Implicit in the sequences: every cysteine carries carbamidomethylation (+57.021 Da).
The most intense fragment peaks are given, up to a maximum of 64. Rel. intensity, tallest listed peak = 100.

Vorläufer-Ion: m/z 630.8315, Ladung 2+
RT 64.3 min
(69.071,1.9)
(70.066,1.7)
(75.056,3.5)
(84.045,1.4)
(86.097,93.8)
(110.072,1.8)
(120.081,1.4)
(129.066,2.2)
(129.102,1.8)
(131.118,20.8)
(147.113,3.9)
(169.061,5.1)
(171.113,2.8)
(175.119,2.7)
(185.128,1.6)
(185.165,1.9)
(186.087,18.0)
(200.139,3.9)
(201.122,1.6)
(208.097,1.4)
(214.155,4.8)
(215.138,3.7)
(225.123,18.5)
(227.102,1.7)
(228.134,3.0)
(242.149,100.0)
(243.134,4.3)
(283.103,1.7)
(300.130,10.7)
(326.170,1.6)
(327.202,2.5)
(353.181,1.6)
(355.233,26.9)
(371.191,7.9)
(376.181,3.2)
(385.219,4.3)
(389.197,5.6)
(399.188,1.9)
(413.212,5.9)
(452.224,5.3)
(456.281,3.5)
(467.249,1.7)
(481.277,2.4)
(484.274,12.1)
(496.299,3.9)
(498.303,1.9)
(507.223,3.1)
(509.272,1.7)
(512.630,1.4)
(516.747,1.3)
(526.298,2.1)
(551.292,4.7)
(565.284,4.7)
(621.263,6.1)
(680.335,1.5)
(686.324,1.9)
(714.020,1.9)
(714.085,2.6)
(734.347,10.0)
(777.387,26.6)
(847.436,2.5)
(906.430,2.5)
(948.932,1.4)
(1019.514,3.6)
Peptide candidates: {"IQLEPEVYNR": "firm, 99%"}
Formula: C56H89N15O18 | Calculated mass: 1259.6510 Da | Source protein: Solute carrier family 25 (Mitochondrial phosphate transporter), member 3 (CNAG_06377, J9W358) | Protein positions: 103-112 | Precursor neutral mass: 1259.648 Da | Stretches of unproven order: I1-Q2, Y8-N9
Ion assignments: 70.066 [P immonium], 84.045 [E-H2O immonium], 86.097 [L/I immonium], 175.119 [y1], 214.155 [a2], 215.138 [int(LE-CO)], 225.123 [b2-NH3], 227.102 [int(EP)], 242.149 [b2], 243.134 [int(LE)], 326.170 [int(PEV)], 353.181 [int(QLE-H2O)], 355.233 [b3], 371.191 [int(QLE)], 389.197 [y6++], 452.224 [y3], 456.281 [a4], 467.249 [b4-NH3], 484.274 [b4], 551.292 [y4], 565.284 [y9-H2O++], 680.335 [y5], 777.387 [y6], 906.430 [y7], 1019.514 [y8]

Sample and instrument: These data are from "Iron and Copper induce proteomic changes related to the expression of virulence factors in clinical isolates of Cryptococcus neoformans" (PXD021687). The origin of the sample is Cryptococcus neoformans VNI. Sample details: strain: clinical isolate 2807 (VNI); material: cytoplasmic protein extract of yeast cells; medium: minimal medium. The enzyme used for digestion was trypsin. Acquisition was done on Q Exactive HF.